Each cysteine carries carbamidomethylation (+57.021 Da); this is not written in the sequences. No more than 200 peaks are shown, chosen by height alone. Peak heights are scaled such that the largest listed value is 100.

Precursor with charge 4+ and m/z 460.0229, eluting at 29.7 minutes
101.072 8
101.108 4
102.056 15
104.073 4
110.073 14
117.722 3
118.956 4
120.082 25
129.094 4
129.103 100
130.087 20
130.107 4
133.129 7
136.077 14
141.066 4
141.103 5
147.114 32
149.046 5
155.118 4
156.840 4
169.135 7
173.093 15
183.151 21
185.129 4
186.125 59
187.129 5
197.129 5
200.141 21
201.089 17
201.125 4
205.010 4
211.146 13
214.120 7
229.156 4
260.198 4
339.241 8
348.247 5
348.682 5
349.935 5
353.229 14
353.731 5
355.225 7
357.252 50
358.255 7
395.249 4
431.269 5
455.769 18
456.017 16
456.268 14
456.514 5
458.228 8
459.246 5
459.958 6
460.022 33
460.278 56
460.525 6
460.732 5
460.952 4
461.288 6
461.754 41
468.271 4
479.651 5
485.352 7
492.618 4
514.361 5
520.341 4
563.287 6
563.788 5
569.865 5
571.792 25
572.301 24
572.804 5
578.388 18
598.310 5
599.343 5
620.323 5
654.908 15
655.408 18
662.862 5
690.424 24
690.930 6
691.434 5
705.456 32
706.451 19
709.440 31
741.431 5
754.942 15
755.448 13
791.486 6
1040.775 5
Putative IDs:
1) KAEEAGGTRLEPLKPLK (firm, 99%)
PTMs: none | Chemical formula: C81H141N23O25 | Calculated monoisotopic mass: 1836.0469 Da | Mass error: +8.5 ppm | Matched intensity: 44% | Backbone bonds with an ion: 10 of 16 | Source protein: Proline-rich protein 12 (PRR12, Q9ULL5) | Residues: 1210-1226 | Precursor neutral mass: 1836.062 Da | Order taken from the database: K1-A2, G6-E11
Interpreted peaks:
  147.114 y1+ +K
  260.198 y2+ +L
  357.252 y3+ +P
  485.352 y4+ +K
  348.247 y6++ +PL
  654.908 y12++
  690.424 y13++ +A
  754.942 y14++ +E
  200.141 b2+ +KA
  458.228 b4+ +EE
  571.792 b11++
  620.323 b12++ +P
  129.103 y1-H2O+
  130.087 y1-NH3+
  339.241 y3-H2O+
  563.287 b11-NH3++
  101.108 a1+
  455.769 p-NH3++++
  460.022 p++++
  102.056 E immonium
  130.107 y1-H2O+ isotope
  358.255 y3+ isotope
  456.017 p-NH3++++ isotope
  456.268 p-NH3++++ 2nd isotope
  563.788 b11-NH3++ isotope
  655.408 y12++ isotope
  690.930 y13++ isotope
  691.434 y13++ 2nd isotope
  755.448 y14++ isotope

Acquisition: Taxon: Homo sapiens. Sample conditions: extract: whole proteome; method: triplex SILAC (light/medium/heavy), basic reversed-phase fractionation, Q Exactive; silac mix: light lenalidomide 1 uM, medium lenalidomide 10 uM, heavy DMSO; fraction: 01. The protease here was trypsin. The experiment used HCD for fragmentation.